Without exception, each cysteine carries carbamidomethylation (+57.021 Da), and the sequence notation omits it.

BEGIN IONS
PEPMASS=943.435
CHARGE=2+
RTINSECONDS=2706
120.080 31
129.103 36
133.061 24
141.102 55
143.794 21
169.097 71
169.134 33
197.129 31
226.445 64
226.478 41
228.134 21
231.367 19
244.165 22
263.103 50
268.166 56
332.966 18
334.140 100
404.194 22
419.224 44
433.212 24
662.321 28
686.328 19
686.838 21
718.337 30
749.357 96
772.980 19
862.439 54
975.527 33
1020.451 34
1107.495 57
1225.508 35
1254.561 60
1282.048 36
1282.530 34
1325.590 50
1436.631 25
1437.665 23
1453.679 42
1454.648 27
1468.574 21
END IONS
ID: FDAVQAFSDDALTTCPK (confidence 99%)
Elemental formula: C82H124N20O29S
Explained intensity: 38%
Bonds covered: 9 of 16
Neutral mass: 1884.855 Da
Marked peaks:
* 244.165 = y2
* 404.194 = y3
* 1020.451 = y9
* 1107.495 = y10
* 1254.561 = y11
* 1325.590 = y12
* 1453.679 = y13
* 263.103 = b2
* 334.140 = b3
* 433.212 = b4
* 129.103 = y1-H2O
* 1436.631 = y13-NH3
* 718.337 = y13-H2O 2+
* 120.080 = imm(F)

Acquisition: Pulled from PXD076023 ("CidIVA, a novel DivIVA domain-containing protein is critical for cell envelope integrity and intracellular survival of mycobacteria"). The sample: organism: Mycobacterium smegmatis; material: cell lysate immunoprecipitate; treatment: anti-FLAG pull-down; time: 12 h growth. Digested with trypsin. How were the spectra acquired? On orbitrap, using HCD.